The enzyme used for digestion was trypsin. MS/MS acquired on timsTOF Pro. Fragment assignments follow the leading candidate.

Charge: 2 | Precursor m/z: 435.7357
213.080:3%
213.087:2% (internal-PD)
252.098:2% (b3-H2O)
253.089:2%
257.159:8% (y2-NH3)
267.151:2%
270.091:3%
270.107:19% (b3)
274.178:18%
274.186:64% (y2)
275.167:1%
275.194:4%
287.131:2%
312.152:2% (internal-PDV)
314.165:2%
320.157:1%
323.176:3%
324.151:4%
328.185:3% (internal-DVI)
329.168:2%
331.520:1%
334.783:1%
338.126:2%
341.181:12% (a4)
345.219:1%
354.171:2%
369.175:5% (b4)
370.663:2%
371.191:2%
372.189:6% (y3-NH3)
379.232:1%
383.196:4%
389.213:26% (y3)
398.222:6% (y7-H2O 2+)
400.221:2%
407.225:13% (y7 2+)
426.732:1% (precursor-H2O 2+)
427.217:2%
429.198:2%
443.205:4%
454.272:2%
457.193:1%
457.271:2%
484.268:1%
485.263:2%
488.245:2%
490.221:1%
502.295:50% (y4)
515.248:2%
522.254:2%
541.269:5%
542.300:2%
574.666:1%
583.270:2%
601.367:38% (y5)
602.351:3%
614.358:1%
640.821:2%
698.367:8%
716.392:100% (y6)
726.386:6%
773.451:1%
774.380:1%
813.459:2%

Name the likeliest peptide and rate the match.
GPDVIDVR
Match confidence: 0.99
Also possible: -

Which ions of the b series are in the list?
b3 and b4.

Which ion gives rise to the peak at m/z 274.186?
m/z 274.186 is y2: the last 2 residues (VR), charge 1+.